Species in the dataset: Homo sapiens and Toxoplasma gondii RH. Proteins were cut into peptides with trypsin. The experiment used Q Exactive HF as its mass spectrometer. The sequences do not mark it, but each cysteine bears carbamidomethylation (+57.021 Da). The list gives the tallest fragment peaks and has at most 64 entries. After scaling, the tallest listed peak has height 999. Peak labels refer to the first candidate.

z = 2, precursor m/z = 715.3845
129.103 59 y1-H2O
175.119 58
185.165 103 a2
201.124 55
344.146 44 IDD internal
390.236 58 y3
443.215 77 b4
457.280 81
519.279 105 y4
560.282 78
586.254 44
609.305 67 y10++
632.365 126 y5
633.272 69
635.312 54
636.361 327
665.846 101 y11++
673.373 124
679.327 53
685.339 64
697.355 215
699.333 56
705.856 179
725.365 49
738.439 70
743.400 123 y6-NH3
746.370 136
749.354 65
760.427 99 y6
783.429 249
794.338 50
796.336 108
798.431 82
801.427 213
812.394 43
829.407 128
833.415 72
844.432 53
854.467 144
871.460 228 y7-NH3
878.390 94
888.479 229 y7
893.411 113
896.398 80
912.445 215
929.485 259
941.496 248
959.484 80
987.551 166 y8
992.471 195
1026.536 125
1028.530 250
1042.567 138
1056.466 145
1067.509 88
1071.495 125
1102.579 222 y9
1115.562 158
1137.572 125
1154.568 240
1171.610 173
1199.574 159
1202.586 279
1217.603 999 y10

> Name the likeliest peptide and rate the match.
VIDDVQQLEKDK (confidence 0.99)

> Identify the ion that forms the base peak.
m/z 1217.603 is y10: the last 10 residues (DDVQQLEKDK), charge 1+.